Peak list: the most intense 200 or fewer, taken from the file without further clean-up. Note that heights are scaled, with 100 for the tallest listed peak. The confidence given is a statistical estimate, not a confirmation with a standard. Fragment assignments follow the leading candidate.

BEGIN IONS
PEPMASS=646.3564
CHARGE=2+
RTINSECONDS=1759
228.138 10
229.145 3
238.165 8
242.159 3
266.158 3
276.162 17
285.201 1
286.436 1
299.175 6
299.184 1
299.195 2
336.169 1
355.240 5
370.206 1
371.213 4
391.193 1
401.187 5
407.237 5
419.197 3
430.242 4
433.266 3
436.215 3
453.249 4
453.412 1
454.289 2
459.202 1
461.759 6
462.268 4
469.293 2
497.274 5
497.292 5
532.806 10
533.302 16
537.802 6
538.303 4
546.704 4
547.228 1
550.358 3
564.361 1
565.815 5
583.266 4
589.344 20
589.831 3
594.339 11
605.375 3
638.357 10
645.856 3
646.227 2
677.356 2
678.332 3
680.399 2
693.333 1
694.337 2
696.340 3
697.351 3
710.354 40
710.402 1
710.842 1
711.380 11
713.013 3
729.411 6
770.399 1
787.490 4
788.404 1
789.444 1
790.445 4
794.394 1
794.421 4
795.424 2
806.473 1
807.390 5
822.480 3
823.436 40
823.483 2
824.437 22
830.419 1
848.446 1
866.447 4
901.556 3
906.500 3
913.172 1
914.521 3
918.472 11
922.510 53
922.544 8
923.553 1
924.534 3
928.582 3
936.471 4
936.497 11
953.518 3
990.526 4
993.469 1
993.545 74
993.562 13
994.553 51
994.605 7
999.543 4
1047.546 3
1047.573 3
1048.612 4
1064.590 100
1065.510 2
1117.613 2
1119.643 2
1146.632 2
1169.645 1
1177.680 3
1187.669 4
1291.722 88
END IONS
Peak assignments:
mz,ion
276.162,y2
391.193,y3
710.354,y5
823.436,y6
922.510,y7
461.759,y7^2+
993.545,y8
497.274,y8^2+
1064.590,y9
532.806,y9^2+
1177.680,y10
589.344,y10^2+
228.138,b2
299.175,b3
370.206,b4
693.333,y5-NH3
453.249,y7-NH3^2+
1047.546,y9-NH3
564.361,b6-H2O
999.543,b9-NH3
1291.722,precursor
355.240,int IAAV
824.437,y6 iso1
994.553,y8 iso1
Possible peptides: {"NIAAVIYRDEK": "99%"}
Modified residues: none
Formula: C57H94N16O18
Monoisotopic mass: 1290.6932 Da
Intensity explained: 65%
Bond coverage: 8 of 10
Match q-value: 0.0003
Neutral mass: 1290.698 Da
Order taken from the database: Y7-R8, E10-K11

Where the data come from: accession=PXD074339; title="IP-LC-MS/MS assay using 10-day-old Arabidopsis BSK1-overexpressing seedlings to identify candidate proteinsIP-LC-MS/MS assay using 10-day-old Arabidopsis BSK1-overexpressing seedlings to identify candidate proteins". Material from Arabidopsis thaliana was analysed. Sample conditions: material: seedlings; time: 10 days; extract: anti-GFP immunoprecipitation. Proteins were subjected to digestion with trypsin. For these measurements the instrument was timsTOF Pro and fragmentation was done by CID.